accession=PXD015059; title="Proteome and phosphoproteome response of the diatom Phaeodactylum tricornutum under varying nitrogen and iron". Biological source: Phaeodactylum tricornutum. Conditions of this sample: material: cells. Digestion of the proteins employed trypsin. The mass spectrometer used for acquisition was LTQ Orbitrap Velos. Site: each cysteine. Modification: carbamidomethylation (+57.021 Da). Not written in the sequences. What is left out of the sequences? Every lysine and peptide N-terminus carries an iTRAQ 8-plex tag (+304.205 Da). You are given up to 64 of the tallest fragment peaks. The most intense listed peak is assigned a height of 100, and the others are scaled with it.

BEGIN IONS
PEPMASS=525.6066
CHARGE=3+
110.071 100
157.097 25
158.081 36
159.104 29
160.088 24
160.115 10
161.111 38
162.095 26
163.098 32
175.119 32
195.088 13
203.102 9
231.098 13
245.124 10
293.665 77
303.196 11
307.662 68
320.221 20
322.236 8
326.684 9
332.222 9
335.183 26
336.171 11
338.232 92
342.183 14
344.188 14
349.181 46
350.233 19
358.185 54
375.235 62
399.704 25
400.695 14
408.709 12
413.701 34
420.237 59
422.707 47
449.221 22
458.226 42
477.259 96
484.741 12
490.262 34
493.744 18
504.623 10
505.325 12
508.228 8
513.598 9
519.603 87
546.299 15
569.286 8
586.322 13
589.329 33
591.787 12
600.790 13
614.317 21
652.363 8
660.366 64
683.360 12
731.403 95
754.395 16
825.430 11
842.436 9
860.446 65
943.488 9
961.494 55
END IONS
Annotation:
y1+	175.119
y3+	375.235
y4+	490.262
y5+	589.329
y6+	660.366
y7+	731.403
y8+	860.446
y9+	961.494
b1+	420.237
b2+	477.259
b3+	614.317
b3++	307.662
b4++	358.185
b5++	422.707
b6++	458.226
b7++	493.744
b9++	600.790
y2-NH3+	245.124
y8-H2O+	842.436
y9-H2O+	943.488
y11-H2O++	569.286
b4-H2O++	349.181
b5-H2O++	413.701
b6-H2O++	449.221
b7-H2O++	484.741
b9-H2O++	591.787
a3+	586.322
precursor-H2O+++	519.603
internal-GH	195.088
internal-TE-CO	203.102
internal-TE	231.098
immonium H	110.071
Candidate: DGHTEAAVDLSR (very strong)
Modified residues: only the fixed ones | Chemical formula: C58[13C]7H107N20[15N]O24 | Matched intensity: 65% | Bond coverage: 10 of 11 | Protein: 3,4-dihydroxy-2-butanone 4-phosphate synthase (PTTT1_LOCUS48772, A0A8J9T5W6) | Protein positions: 135-146 | Measured neutral mass: 1573.798 Da | Residues whose order the peaks leave open: L10-S11